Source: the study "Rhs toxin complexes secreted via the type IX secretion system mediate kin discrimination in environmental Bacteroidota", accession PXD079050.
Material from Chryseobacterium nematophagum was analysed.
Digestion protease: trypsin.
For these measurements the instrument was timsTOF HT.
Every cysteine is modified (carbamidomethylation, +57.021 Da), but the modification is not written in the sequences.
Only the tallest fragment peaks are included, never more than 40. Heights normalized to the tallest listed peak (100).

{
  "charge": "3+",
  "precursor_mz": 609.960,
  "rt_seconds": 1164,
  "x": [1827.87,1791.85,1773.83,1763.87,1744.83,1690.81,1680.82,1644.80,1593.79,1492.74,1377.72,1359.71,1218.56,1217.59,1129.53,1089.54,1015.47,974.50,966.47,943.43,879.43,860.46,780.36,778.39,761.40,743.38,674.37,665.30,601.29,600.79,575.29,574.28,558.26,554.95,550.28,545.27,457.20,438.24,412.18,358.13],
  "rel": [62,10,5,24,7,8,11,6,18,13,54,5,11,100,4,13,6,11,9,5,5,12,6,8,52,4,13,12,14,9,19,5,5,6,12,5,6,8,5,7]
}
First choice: M(ox)STDPSKVSTIDKCSR, probability 99%
Molecular formula: C72H126N22O29S2 | Matched intensity: 24% | Cleavages seen: 8 of 15 | Observed mass: 1826.858 Da
Ion assignments:
* 550.28 = y4
* 665.30 = y5
* 778.39 = y6
* 966.47 = y8
* 1359.71 = y12-H2O
* 1377.72 = y12
* 1492.74 = y13
* 1593.79 = y14
* 1680.82 = y15
Further peaks fit a co-eluting peptide: AGDNVSVHYAGK (2+), giving b4 358.13, y4 438.24, b5 457.20, y5 575.29, y6 674.37, y7 761.40, b8 780.36, y8 860.46, b9 943.43, y9 974.50, y10 1089.54